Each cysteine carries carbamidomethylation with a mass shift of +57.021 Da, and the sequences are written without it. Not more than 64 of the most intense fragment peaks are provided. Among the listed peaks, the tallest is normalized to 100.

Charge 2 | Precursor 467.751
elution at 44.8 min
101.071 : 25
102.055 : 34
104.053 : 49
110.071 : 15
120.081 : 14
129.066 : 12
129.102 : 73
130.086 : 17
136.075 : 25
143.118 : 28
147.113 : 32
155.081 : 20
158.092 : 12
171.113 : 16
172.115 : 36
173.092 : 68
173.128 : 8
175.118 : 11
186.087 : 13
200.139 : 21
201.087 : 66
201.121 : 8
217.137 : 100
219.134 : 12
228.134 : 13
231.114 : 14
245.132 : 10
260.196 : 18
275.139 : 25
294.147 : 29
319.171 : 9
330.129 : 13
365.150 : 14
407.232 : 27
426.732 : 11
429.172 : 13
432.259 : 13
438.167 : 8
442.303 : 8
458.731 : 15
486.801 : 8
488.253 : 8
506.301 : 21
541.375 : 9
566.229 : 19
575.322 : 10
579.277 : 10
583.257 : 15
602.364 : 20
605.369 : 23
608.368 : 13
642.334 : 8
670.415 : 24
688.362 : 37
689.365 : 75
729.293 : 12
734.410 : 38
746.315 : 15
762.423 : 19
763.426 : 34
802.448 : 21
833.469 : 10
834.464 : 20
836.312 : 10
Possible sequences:
1) AEEVVLM[Oxidation]K (confident, 99%)
Molecular formula: C40H71N9O14S
Share of listed intensity explained: 36%
Measured neutral mass: 933.487 Da
Annotated peaks: immonium E (102.055); immonium M (104.053); y1-H2O (129.102); y1-NH3 (130.086); y1 (147.113); a2 (173.092); b2 (201.087); y2 (294.147); b3 (330.129); y3 (407.232); y4-CH4SO (442.303); y4 (506.301); y5 (605.369); y6-CH4SO (670.415); y6 (734.410)

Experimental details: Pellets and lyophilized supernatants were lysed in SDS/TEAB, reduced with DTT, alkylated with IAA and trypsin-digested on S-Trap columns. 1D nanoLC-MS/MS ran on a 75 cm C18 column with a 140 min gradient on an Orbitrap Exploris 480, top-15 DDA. Enzyme: trypsin. Spectra were acquired by HCD fragmentation; the instrument was Orbitrap Exploris 480.